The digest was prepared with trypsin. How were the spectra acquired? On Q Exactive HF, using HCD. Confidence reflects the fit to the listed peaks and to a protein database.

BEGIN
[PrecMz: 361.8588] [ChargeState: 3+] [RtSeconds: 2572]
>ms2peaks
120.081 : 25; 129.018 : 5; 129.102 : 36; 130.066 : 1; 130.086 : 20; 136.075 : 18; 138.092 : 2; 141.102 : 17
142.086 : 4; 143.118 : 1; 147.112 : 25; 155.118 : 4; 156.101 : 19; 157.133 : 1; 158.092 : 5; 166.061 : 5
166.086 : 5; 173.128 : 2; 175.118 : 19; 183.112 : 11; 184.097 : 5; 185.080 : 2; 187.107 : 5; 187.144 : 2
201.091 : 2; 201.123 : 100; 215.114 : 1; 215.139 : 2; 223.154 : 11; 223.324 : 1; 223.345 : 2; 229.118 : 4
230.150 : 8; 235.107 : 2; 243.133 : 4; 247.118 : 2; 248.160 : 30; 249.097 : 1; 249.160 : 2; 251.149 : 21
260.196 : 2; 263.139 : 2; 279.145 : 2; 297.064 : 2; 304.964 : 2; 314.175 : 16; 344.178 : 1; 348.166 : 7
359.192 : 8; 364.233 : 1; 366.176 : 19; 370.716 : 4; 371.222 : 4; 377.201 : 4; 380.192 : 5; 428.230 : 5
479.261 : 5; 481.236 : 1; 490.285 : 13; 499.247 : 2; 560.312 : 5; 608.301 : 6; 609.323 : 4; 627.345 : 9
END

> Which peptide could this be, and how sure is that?
DIDLHLETK - confident

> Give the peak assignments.
129.102 y1-H2O, 130.086 y1-NH3, 147.112 y1, 201.123 a2, 215.139 int. LE-CO, 223.154 int. LH-CO, 229.118 b2, 230.150 y2-H2O, 243.133 int. LE, 248.160 y2, 251.149 int. LH, 314.175 y5²⁺, 344.178 int. LET, 359.192 y3-H2O, 364.233 int. LHL, 366.176 int. DLH, 370.716 y6²⁺, 377.201 y3, 380.192 int. HLE, 428.230 y7²⁺, 479.261 int. IDLH, 481.236 int. HLET, 490.285 y4, 627.345 y5

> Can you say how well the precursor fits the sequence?
The theoretical value, m/z 361.8609, yields a relative error of -5.7 ppm.

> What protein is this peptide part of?
Transmembrane protein 161B (Tmem161b, Q8C2L6), residues 80 to 88; the same sequence is also encoded elsewhere (other genes: 1).